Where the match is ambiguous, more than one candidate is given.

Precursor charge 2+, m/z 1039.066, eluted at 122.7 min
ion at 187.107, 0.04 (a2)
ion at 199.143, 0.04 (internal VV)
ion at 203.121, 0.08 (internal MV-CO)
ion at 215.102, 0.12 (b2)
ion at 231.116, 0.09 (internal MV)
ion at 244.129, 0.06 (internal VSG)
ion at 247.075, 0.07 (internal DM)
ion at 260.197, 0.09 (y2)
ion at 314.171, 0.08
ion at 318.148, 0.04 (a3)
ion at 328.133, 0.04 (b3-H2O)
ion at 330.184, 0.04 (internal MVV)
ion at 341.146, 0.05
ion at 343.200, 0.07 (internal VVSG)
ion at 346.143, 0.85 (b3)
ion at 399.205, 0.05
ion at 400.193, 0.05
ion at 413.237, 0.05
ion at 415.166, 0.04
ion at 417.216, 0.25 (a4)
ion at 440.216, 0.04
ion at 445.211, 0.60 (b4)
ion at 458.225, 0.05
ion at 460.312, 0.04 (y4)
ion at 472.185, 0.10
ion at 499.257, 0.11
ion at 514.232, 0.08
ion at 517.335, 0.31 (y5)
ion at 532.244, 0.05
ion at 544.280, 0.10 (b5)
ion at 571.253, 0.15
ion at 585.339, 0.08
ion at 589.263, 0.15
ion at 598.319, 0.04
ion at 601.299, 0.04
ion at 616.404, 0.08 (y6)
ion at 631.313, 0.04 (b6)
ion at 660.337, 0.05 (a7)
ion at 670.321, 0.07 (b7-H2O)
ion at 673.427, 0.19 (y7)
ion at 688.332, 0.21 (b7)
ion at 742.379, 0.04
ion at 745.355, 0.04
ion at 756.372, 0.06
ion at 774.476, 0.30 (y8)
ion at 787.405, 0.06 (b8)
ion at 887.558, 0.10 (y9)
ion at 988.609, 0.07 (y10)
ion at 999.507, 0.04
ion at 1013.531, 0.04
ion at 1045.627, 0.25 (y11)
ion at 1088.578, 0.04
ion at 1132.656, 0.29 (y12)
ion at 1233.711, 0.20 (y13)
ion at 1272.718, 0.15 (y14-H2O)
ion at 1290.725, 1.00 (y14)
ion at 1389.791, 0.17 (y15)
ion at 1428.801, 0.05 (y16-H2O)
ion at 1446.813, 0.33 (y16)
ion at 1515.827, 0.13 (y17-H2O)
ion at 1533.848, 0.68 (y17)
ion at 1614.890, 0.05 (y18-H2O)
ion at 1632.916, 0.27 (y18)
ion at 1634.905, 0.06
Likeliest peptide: VDMVVSGVGTSGTITGVGTVLK
Assignment confidence: almost certain, 99%
PTMs: none; Molecular formula: C89H157N23O31S; Calculated monoisotopic mass: 2076.1137 Da; Bond coverage: 18 of 21; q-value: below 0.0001; Taxon: Bdellovibrio bacteriovorus; Stretches of unproven order: V1-D2, T19-V20, L21-K22

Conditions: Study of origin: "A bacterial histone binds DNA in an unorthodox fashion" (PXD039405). Experimental condition: organism: Bdellovibrio bacteriovorus; material: cells; extract: whole cell extract; method: Q Exactive, HCD, 120 min gradient. The proteins underwent trypsin digestion. Precursor fragmentation: HCD.